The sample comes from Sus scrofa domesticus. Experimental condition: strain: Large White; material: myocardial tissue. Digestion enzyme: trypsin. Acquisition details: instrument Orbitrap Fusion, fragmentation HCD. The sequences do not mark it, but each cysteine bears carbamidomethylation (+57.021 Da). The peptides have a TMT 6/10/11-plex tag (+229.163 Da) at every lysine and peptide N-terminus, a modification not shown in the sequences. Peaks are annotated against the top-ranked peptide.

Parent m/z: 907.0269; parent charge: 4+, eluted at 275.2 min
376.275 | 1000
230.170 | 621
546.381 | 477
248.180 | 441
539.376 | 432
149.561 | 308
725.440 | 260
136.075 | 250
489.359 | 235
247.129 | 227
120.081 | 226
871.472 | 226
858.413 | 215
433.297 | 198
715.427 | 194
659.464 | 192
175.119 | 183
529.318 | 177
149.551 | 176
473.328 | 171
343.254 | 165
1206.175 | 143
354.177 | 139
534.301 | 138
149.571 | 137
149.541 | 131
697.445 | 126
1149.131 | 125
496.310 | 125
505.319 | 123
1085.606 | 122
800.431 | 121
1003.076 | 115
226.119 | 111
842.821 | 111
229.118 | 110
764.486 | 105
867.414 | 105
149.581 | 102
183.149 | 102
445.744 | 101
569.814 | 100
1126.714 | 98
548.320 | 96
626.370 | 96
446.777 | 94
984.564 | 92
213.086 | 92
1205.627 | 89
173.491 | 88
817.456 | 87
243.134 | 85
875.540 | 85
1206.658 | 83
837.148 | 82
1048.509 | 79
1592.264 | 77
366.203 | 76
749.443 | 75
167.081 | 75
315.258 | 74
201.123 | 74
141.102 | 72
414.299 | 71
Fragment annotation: 376.28 = y1 | 230.17 = tag ion | 546.38 = y3 | 539.38 = b3 | 136.08 = Y immonium | 489.36 = y2 | 659.46 = y4 | 343.25 = b1 | 354.18 = internal-PQQ | 1149.13 = b16^2 | 1003.08 = b14^2 | 764.49 = b5 | 875.54 = y6 | 749.44 = internal-KVYE | 315.26 = a1
Putative IDs: {"IPVPQQVAQDQDKVYELVLQSELGIK": "fairly confident"}
Formula: C156[13C]12H277N36[15N]3O48
Share of listed intensity explained: 38%
Bonds covered: 10 of 25
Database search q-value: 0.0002
Species: Sus scrofa
Stretches of unproven order: P2-V3, P4-Q5, Q6-V14, Y15-E16, L17-Q20, S21-E22